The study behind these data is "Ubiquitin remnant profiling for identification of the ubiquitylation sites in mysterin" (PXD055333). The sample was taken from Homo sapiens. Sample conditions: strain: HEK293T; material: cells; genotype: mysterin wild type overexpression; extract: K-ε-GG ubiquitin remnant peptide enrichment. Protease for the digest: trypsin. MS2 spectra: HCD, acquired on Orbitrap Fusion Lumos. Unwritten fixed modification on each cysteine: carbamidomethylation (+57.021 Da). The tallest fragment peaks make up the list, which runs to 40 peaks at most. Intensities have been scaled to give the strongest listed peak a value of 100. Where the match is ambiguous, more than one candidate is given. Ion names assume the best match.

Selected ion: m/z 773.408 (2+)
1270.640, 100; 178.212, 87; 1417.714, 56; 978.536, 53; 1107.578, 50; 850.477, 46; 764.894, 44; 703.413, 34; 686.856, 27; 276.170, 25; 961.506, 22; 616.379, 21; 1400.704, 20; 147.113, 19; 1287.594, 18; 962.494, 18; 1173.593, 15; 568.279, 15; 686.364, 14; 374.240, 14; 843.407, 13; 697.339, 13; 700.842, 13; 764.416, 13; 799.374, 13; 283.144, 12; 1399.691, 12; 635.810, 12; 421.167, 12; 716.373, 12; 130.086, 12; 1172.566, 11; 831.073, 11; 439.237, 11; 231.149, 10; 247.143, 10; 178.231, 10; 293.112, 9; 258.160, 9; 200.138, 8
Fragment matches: 130.086 [y1-NH3] | 147.113 [y1] | 258.160 [b2-H2O] | 276.170 [b2] | 293.112 [internal YE] | 374.240 [y3] | 439.237 [b3] | 568.279 [b4] | 616.379 [y4] | 700.842 [y10-NH3(2+)] | 703.413 [y5] | 764.894 [p-NH3(2+)] | 843.407 [b6] | 850.477 [y6] | 961.506 [y7-NH3] | 978.536 [y7] | 1107.578 [y8] | 1172.566 [b8] | 1270.640 [y9] | 1399.691 [b10] | 1400.704 [y10-NH3] | 1417.714 [y10]
ID: KFYEQFSK[GG]NIK, 99%
Molecular formula: C72H108N18O20; Theoretical neutral mass: 1544.7987 Da; Organism: Homo sapiens; Observed mass: 1544.801 Da